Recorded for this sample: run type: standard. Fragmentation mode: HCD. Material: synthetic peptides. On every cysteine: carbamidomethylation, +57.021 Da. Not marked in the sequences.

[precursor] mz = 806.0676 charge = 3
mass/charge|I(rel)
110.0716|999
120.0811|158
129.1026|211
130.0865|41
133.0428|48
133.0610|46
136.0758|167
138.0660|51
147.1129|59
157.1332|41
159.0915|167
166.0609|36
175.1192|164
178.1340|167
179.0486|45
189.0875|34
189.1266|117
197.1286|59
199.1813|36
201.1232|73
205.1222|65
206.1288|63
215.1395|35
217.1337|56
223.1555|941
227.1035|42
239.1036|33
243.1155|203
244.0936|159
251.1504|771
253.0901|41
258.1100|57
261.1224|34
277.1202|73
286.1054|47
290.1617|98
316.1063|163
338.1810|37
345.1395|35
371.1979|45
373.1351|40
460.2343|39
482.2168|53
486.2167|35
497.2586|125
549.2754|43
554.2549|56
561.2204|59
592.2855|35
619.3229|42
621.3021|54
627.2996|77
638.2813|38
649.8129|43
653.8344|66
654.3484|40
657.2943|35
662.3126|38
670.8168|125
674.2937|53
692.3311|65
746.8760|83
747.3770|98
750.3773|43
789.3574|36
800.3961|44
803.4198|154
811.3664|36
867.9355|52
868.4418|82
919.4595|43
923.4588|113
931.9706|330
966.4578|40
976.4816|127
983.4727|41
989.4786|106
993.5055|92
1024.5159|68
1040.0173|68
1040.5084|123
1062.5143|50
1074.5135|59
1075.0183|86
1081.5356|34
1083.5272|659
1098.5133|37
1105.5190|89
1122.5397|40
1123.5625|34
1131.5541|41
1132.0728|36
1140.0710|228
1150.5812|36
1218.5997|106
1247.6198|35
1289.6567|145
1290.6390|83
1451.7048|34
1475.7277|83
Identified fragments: y(1) +R = 175.1192; y(3) +FC = 482.2168; y(8) = 993.5055; y(8)++ = 497.2586; y(9) +E = 1122.5397; y(11)++ +AL = 653.8344; y(12)++ +W = 746.8760; y(13)++ +L = 803.4198; y(14)++ +E = 867.9355; y(15)++ +Q = 931.9706; y(16)++ +D = 989.4786; y(17)++ +T = 1040.0173; y(18)++ +S = 1083.5272; y(19)++ +L = 1140.0710; b(2) +HL = 251.1504; b(3) +S = 338.1810; b(5) +TD = 554.2549; b(7) +QE = 811.3664; y(4)-NH3 = 621.3021; y(5)-NH3 = 692.3311; y(7)-NH3 = 919.4595; y(7)-NH3++ = 460.2343; y(8)-NH3 = 976.4816; y(9)-NH3 = 1105.5190; y(10)-NH3 = 1218.5997; y(11)-NH3 = 1289.6567; y(12)-NH3 = 1475.7277; y(15)-NH3++ = 923.4588; y(18)-H2O++ = 1074.5135; y(18)-NH3++ = 1075.0183; y(19)-NH3++ = 1131.5541; b(14)-NH3++ = 789.3574; a(2) = 223.1555; prec-NH3+++ = 800.3961; internal ST = 189.0875; internal LS = 201.1232; internal DQ = 244.0936; internal QE = 258.1100; internal TDQ = 345.1395; internal DQE = 373.1351; internal DQEL = 486.2167; Imm-H = 110.0716; Imm-F = 120.0811; Imm-C(cam) = 133.0428; Imm-W = 159.0915; y(12)++ isotope = 747.3770; y(14)++ isotope = 868.4418
Peptide call: HLSTDQELWALEGNLARFCR (confident)
Modified residues: only the fixed ones
Matched intensity: 68%
Backbone bonds with an ion: 13 of 19